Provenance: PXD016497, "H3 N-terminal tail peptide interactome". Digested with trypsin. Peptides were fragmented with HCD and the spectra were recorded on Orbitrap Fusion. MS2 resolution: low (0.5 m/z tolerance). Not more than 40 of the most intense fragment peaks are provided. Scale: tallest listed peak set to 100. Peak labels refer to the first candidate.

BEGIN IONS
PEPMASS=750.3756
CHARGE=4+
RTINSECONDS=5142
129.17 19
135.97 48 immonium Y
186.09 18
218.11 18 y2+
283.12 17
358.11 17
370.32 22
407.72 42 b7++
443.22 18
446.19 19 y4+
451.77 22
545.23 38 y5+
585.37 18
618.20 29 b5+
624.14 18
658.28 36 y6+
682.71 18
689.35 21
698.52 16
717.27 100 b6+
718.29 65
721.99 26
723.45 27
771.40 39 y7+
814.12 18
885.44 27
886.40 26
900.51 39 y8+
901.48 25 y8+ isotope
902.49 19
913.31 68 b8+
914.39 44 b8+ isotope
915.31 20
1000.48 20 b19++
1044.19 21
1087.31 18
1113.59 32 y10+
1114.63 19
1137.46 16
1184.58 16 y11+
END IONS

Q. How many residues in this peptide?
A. Peptide length = 28 residues.

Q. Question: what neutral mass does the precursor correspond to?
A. The neutral mass is 2997.473 Da, from (m/z − 1.00728) × 4.

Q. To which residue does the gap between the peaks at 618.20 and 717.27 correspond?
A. The gap is 99.07, which matches valine (V), residue mass 99.07.

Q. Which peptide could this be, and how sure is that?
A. MADHYVPVPGGANNNNYANVELIVDIAK
Reliability: 0.99

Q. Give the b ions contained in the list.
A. b5, b6, b7, b8 and b19.

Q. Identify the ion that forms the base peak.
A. For m/z 717.27, the assignment is b6+: the first 6 residues (MADHYV), charge 1+.